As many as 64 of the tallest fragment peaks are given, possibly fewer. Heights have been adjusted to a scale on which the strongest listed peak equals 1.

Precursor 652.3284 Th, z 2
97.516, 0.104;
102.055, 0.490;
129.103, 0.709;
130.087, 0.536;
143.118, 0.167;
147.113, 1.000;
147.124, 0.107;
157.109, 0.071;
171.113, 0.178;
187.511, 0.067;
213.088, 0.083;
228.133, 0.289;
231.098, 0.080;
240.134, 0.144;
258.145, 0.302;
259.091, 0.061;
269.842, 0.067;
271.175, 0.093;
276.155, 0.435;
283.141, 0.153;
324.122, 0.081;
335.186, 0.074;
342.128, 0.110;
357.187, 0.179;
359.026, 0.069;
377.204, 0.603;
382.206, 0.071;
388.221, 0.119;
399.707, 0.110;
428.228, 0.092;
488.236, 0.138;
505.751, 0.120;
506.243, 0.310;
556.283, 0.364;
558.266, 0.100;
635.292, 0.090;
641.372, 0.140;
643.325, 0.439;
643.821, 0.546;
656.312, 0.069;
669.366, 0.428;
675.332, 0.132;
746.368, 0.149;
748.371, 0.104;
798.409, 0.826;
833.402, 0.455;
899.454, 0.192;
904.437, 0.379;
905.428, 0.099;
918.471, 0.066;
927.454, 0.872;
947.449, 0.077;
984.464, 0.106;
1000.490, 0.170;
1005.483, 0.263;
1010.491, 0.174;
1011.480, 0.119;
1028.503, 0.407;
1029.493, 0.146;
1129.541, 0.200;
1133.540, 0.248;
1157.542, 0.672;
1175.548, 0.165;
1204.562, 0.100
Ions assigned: 147.113: y1 | 927.454: b8 | 798.409: b7 | 129.103: y1-18 | 1157.542: b10 | 377.204: y3 | 643.821: parent-17(2+) | 130.087: y1-17 | 102.055: imm. E | 643.325: parent-18(2+) | 276.155: y2 | 669.366: b6 | 1028.503: b9 | 556.283: b5 | 506.243: y4 | 258.145: y2-18 | 1129.541: y10-18 | 899.454: a8 | 357.187: b3 | 1010.491: b9-18 | 641.372: a6 | 488.236: y4-18 | 505.751: b9-18(2+) | 1011.480: b9-17 | 399.707: b7(2+) | 748.371: y6 | 428.228: b4 | 635.292: y5 | 213.088: internal ET-18 | 231.098: internal ET | 335.186: b6(2+) | 259.091: internal EE
What it could be: {"RAEAQLEETEK": 0.99}
Elemental formula: C53H90N16O22 | Monoisotopic mass: 1302.6416 Da | Precursor error: +0.5 ppm | Residues whose order the peaks leave open: R1-E3
Likely interfering peptide: VAGATASASAESGPK (2+, m/z 652.33): 171.113: b2 | 228.133: b3 | 388.221: y4 | 675.332: y7 | 746.368: y8 | 833.402: y9 | 904.437: y10 | 1005.483: y11 | 1133.540: y13

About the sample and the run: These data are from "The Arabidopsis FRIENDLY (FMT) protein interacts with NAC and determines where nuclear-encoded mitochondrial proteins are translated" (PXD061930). The specimen is from Arabidopsis thaliana. Conditions of this sample: material: seedlings; time: 8 days growth, 6 h biotin labelling; medium: liquid medium; extract: streptavidin-purified biotinylated proteins, on-bead trypsin digest. Peptides were produced with trypsin as the protease. Tandem mass spectra were obtained on Q Exactive Plus.